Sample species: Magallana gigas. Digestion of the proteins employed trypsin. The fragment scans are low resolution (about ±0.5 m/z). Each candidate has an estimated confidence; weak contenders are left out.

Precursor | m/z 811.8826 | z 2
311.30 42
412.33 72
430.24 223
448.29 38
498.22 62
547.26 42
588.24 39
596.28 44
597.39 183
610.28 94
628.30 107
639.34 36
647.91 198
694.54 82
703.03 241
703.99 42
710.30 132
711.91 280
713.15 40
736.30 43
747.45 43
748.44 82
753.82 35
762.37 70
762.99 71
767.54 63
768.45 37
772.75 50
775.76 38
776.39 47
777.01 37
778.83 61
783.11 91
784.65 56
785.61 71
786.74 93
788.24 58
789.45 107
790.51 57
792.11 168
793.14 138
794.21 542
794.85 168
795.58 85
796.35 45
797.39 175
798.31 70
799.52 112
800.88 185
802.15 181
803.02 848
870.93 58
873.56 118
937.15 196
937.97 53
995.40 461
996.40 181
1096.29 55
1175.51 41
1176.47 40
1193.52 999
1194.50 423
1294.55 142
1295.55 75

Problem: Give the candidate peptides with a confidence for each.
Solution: VTQTPTPTSNC(+57.02)FNR
Confidence: 99%

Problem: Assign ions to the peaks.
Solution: 311.30 (b(3)-H2O); 412.33 (b(4)-H2O); 430.24 (b(4)); 498.22 (y(8) 2+); 596.28 (y(4)); 597.39 (y(10) 2+); 610.28 (b(6)-H2O); 628.30 (b(6)); 647.91 (y(11) 2+); 703.03 (y(12)-H2O 2+); 710.30 (y(5)); 711.91 (y(12) 2+); 762.37 (y(13) 2+); 797.39 (y(6)); 798.31 (y(6) iso1); 803.02 (parent-H2O 2+); 995.40 (y(8)); 996.40 (y(8) iso1); 1175.51 (y(10)-H2O); 1193.52 (y(10)); 1194.50 (y(10) iso1); 1294.55 (y(11)); 1295.55 (y(11) iso1)

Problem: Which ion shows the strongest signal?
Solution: m/z 1193.52 is assigned as y(10), that is, the last 10 residues (PTPTSNCFNR), charge 1+.